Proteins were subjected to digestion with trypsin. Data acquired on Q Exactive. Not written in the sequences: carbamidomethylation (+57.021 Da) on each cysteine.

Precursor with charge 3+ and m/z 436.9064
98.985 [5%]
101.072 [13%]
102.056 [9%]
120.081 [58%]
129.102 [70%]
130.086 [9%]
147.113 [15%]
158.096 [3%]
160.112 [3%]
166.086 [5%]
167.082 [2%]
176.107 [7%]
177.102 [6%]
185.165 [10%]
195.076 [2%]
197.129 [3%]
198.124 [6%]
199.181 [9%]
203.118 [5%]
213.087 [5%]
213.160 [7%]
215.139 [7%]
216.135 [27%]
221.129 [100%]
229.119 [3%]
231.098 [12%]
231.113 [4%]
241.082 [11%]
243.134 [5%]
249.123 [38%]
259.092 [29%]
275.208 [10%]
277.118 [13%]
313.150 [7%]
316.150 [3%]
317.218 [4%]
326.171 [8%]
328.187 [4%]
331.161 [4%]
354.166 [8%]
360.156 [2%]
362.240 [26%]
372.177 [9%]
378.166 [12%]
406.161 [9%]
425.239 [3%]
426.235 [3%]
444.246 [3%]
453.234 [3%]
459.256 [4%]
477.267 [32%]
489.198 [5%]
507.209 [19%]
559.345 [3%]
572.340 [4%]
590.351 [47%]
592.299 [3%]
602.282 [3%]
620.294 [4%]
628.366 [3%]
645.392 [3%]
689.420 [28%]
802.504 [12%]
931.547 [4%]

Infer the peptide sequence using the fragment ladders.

The precursor is at m/z 436.9064, its charge is 3+, and its neutral mass is 1307.697 Da.

y-ion series, C-terminus onward, starting at 19.018 (water plus a proton):
y1 147.113: +128.095 = K
y2 275.208: +128.095 = K
y3 362.240: +87.032 = S
y4 477.267: +115.027 = D
y5 590.351: +113.084 = L/I
y6 689.420: +99.069 = V
y7 802.504: +113.084 = L/I
y8 931.547: +129.043 = E
Last y ion to MH+: 377.16 = a gap, not read here

Start at 1.007 (a proton) and follow the b series from the N-terminus:
b2 249.123: +248.116 = a gap (could be F + T, in either order)
b3 378.166: +129.043 = E
b4 507.209: +129.043 = E
b5 620.294: +113.085 = L/I

Together the steps give {248.116}EELVLDSKK, with each open stretch written as its mass. L is written for L/I.

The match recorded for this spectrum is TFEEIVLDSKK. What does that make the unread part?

- TF: calculated 248.116, observed 248.116
The whole peptide comes to 1307.697 Da, against 1307.697 measured.

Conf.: near certain, 99%
Assigned peaks: 147.113 -> y1, 275.208 -> y2, 362.240 -> y3, 477.267 -> y4, 590.351 -> y5, 689.420 -> y6, 802.504 -> y7, 931.547 -> y8, 249.123 -> b2, 378.166 -> b3, 507.209 -> b4, 620.294 -> b5, 129.102 -> y1-H2O, 130.086 -> y1-NH3, 459.256 -> y4-H2O, 572.340 -> y5-H2O, 231.113 -> b2-H2O, 360.156 -> b3-H2O, 489.198 -> b4-H2O, 602.282 -> b5-H2O, 221.129 -> a2, 592.299 -> a5, 185.165 -> IV-CO internal, 198.124 -> SK-H2O internal, 213.160 -> IV internal, 215.139 -> EI-CO internal, 216.135 -> SK internal, 229.119 -> LD internal, 231.098 -> EE-CO internal, 241.082 -> EE-H2O internal, 243.134 -> EI internal, 259.092 -> EE internal, 277.118 -> FE internal, 313.150 -> DSK-H2O internal, 316.150 -> LDS internal, 328.187 -> VLD internal, 331.161 -> DSK internal, 354.166 -> EEI-H2O internal, 372.177 -> EEI internal, 406.161 -> FEE internal, 444.246 -> LDSK internal, 102.056 -> Imm-E, 120.081 -> Imm-F